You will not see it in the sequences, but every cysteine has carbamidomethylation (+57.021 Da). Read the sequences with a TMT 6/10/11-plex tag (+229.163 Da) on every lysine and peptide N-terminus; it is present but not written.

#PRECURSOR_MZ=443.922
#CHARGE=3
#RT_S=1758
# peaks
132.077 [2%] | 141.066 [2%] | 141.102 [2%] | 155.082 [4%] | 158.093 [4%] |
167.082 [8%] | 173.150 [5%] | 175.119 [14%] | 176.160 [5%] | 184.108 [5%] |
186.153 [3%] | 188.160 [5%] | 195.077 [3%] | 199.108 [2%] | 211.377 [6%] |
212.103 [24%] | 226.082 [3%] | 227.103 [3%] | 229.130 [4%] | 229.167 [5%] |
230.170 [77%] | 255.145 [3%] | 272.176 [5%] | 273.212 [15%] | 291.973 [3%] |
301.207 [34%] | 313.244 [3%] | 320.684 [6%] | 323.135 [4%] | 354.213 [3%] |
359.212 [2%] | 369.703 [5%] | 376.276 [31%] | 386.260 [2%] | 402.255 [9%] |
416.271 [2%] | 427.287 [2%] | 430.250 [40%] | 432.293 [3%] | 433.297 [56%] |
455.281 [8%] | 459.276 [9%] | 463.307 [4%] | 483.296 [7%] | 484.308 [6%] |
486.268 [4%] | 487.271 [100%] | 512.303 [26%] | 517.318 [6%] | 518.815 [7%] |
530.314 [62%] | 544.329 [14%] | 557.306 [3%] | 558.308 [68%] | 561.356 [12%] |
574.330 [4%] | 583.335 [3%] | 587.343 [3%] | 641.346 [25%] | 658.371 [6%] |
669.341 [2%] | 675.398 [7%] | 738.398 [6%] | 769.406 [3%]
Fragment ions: 376.276: y1+ +K, 433.297: y2+ +G, 561.356: y3+ +Q, 675.398: y4+ +N, 301.207: b1+ +A, 430.250: b2+ +E, 487.271: b3+ +G, 558.308: b4+ +A, 769.406: b6+ +PN, 416.271: y2-NH3+, 544.329: y3-NH3+, 658.371: y4-NH3+, 273.212: a1+, 402.255: a2+, 459.276: a3+, 530.314: a4+, 184.108: int PN-CO, 212.103: int PN, 230.170: cleaved tag
Sequence: AEGAPNQGK (99%)
Modified residues: only the fixed ones
Explained intensity: 71%
Bond coverage: 8 of 8
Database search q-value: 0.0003
Stretches of unproven order: none

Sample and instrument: The sample was taken from Mus musculus. The sample: material: liver. Digest: trypsin. Acquisition instrument: Q Exactive HF.